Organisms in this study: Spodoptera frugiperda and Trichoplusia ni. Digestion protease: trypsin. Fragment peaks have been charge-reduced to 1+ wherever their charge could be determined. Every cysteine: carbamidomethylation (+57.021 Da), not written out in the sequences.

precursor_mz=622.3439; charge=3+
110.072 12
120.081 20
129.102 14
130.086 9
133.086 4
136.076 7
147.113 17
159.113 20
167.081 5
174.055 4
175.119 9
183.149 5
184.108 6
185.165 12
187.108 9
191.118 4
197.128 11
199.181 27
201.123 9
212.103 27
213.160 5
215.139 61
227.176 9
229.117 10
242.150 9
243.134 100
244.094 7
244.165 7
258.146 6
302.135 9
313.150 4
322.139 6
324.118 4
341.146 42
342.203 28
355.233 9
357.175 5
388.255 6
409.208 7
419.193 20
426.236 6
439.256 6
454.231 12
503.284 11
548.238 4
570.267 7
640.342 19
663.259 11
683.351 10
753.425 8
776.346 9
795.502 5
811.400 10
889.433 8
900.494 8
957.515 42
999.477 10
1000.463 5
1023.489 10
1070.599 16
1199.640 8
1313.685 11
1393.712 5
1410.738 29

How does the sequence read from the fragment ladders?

The precursor has m/z 622.3439 and charge 3+, which gives a neutral mass of 1864.010 Da.

y ions read from the C-terminal end; the starting point is water plus a proton (19.018):
y1 147.113: +128.095 = K
y3 388.255: +241.142 = possibly L/I + Q
y4 503.284: +115.029 = D
y5 640.342: +137.058 = H
y6 753.425: +113.083 = L/I
y7 900.494: +147.069 = F
y8 957.515: +57.021 = G
y9 1070.599: +113.084 = L/I
y10 1199.640: +129.041 = E
y11 1313.685: +114.045 = N
y12 1410.738: +97.053 = P
Delta (MH+ - last y): 454.28 = an unresolved gap

b fragments, read from the N-terminus, starting with one proton (1.007):
b2 243.134: +242.127 = possibly E + L/I, or K + N
b3 342.203: +99.069 = V

Across the two ladders, b 342.203 to the complement of y 1410.738: 113.08 = L/I

Sequence with mass gaps: {242.127}VLPNELGFLHD{241.142}K. Read L as L or I.

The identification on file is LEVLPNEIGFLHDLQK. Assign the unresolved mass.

LE accounts for the 242.127 gap (calc. 242.127).
LQ accounts for the 241.142 gap (calc. 241.143).
Its calculated mass is 1864.009 Da, and the precursor gives 1864.010.

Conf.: 99%
Explained peaks: 243.134 b2 | 215.139 a2 | 957.515 y8 | 341.146 int PNE | 1410.738 y12 | 342.203 b3 | 212.103 int PN | 120.081 imm. F | 640.342 y5 | 147.113 y1 | 1070.599 y9 | 129.102 y1-H2O | 454.231 int LPNE | 185.165 int VL-CO | 110.072 imm. H | 503.284 y4 | 1313.685 y11 | 229.117 int EV | 130.086 y1-NH3 | 201.123 int EV-CO | 242.150 int LQ | 1199.640 y10 | 753.425 y6 | 900.494 y7 | 244.094 int NE | 388.255 y3 | 184.108 int PN-CO | 258.146 y2-NH3 | 439.256 int EVLP | 1393.712 y12-NH3 | 357.175 int NEI | 213.160 int VL